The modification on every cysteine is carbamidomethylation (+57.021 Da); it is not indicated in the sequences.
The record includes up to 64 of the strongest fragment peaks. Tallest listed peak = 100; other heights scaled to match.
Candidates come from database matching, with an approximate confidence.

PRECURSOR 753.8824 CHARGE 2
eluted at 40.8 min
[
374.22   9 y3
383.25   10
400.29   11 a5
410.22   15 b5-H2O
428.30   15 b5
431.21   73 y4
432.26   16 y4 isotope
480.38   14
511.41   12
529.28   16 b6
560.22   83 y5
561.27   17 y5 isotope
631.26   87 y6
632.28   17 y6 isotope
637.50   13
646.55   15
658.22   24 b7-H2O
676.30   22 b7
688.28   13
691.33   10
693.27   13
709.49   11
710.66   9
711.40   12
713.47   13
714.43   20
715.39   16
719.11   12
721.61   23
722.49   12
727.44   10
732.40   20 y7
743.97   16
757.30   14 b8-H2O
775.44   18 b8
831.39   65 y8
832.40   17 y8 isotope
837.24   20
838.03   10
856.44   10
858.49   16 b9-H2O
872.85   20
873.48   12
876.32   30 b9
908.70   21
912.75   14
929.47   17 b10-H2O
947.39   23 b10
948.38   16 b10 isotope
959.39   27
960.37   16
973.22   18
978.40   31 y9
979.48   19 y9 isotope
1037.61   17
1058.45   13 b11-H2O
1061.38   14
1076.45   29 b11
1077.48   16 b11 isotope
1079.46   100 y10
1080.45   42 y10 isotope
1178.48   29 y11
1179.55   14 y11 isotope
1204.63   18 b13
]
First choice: GSALVTM(+15.99)VTAEGAQR
Reliability: confident
Alternative assignments: none in contention
Mods: oxidation on M7 | Error: -0.4 ppm | Explained intensity: 68% | Cleavages seen: 10 of 14 | Species: Trypanosoma cruzi | Measured neutral mass: 1505.750 Da | Residues whose order the peaks leave open: G1-L4, Q14-R15

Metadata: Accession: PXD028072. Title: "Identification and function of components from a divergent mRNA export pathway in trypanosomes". The sample was obtained from Trypanosoma cruzi Dm28c. The sample: strain: Dm28c; genotype: wild type. Proteolysis was carried out with trypsin. The instrument in this experiment was LTQ Orbitrap XL ETD. Fragment masses are of low resolution, good to about 0.5 m/z.